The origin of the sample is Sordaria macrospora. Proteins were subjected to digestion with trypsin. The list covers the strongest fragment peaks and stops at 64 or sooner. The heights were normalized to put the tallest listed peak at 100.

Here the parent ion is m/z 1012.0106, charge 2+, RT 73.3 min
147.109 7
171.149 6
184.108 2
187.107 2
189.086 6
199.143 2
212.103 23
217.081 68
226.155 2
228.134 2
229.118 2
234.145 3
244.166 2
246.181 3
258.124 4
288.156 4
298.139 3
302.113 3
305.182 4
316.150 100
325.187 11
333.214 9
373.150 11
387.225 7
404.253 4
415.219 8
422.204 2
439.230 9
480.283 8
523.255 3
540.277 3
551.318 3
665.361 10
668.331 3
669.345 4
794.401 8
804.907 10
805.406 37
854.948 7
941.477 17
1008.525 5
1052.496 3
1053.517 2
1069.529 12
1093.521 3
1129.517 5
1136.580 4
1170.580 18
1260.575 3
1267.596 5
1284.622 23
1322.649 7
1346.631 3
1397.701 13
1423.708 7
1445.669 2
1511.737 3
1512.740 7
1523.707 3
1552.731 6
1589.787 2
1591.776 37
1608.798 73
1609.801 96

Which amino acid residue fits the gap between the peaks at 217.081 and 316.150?
The peaks are 99.069 apart, matching valine (V) with residue mass 99.068.

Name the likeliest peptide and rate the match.
SEVVPNLNTQFENAFSVK, 0.99

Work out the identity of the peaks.
171.149 (int VV-CO), 184.108 (int PN-CO), 187.107 (int SV), 189.086 (a(2)), 199.143 (int VV), 212.103 (int PN), 217.081 (b(2)), 228.134 (int NL), 229.118 (int EV), 246.181 (y(2)), 288.156 (a(3)), 298.139 (b(3)-H2O), 316.150 (b(3)), 325.187 (int PNL), 333.214 (y(3)), 387.225 (a(4)), 415.219 (b(4)), 439.230 (int PNLN), 480.283 (y(4)), 540.277 (int PNLNT), 551.318 (y(5)), 665.361 (y(6)), 668.331 (int PNLNTQ), 794.401 (y(7)), 804.907 (y(14)²⁺), 941.477 (y(8)), 1052.496 (y(9)-NH3), 1069.529 (y(9)), 1170.580 (y(10)), 1267.596 (y(11)-NH3), 1284.622 (y(11)), 1397.701 (y(12)), 1511.737 (y(13)), 1591.776 (y(14)-NH3), 1608.798 (y(14)), 1609.801 (y(14) isotope)
Probable second peptide in the scan: AWDVETGEQTFNEIVASK (2+, m/z 1012.48): 234.145 (y(2)), 258.124 (b(2)), 305.182 (y(3)), 373.150 (b(3)), 404.253 (y(4)), 1423.708 (y(13))